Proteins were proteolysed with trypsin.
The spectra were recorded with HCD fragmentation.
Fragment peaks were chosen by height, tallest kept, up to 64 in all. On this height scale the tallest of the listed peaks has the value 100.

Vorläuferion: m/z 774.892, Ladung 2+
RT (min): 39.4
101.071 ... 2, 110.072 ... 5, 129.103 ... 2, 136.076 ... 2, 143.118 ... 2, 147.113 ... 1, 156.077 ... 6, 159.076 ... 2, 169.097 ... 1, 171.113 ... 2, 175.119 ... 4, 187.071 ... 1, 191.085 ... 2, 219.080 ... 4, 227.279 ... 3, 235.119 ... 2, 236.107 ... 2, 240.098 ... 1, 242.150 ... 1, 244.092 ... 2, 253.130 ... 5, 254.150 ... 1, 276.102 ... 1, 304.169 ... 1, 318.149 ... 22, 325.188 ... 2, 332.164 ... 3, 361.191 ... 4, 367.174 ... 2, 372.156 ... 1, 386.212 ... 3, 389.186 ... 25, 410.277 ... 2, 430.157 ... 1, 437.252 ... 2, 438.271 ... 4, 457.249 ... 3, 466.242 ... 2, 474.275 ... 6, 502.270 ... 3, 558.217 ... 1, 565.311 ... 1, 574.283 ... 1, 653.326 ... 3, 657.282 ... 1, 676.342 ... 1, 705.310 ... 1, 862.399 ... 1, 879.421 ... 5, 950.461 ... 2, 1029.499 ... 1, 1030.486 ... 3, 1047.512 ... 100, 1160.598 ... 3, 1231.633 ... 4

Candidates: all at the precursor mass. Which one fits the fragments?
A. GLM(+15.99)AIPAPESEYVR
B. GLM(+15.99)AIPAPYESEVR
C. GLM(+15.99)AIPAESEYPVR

Answer: A

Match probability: 0.99
Fragment ions: {"imm Y": 136.076, "a2": 143.118, "PA internal": 169.097, "b2": 171.113, "y1": 175.119, "M(+15.99)A-28 internal": 191.085, "M(+15.99)A internal": 219.080, "b3-64": 254.150, "b3": 318.149, "b4-64": 325.188, "LM(+15.99)A internal": 332.164, "a4": 361.191, "b4": 389.186, "y3": 437.252, "b5-64": 438.271, "a5": 474.275, "b5": 502.270, "y5": 653.326, "PESEYV internal": 705.310, "y7-17": 862.399, "y7": 879.421, "y8": 950.461, "y9-18": 1029.499, "y9-17": 1030.486, "y9": 1047.512, "y10": 1160.598, "y11": 1231.633}